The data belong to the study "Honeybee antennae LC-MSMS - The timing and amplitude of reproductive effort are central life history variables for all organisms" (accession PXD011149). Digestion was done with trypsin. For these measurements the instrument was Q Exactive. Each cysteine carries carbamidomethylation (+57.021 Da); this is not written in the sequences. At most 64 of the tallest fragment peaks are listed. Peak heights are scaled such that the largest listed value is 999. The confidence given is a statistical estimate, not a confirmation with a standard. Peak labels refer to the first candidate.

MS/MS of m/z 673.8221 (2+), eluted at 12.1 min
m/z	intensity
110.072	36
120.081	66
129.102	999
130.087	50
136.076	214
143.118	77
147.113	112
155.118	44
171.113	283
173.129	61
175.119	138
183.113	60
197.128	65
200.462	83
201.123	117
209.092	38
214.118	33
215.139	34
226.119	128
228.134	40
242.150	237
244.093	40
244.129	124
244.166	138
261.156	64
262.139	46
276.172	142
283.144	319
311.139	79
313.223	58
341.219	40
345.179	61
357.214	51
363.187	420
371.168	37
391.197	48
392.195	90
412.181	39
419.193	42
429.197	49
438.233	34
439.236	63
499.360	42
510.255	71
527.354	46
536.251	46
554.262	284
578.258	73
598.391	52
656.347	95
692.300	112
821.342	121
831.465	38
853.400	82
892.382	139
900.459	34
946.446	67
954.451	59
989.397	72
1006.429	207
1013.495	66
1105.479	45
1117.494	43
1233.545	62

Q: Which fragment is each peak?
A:
y1 +K: 147.113
y2 +N: 261.156
y3 +M: 392.195
y5 +GE: 578.258
y6 +N: 692.300
y7 +E: 821.342
y8 +A: 892.382
y9 +N: 1006.429
y10 +V: 1105.479
y12 +GA: 1233.545
b2 +IG: 171.113
b3 +A: 242.150
b4 +V: 341.219
y1-H2O: 129.102
y1-NH3: 130.087
y2-NH3: 244.129
y9-NH3: 989.397
b5-NH3: 438.233
a2: 143.118
a4: 313.223
internal GAV: 228.134

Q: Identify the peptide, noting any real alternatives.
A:
1) IGAVNAENGEMNK: 99%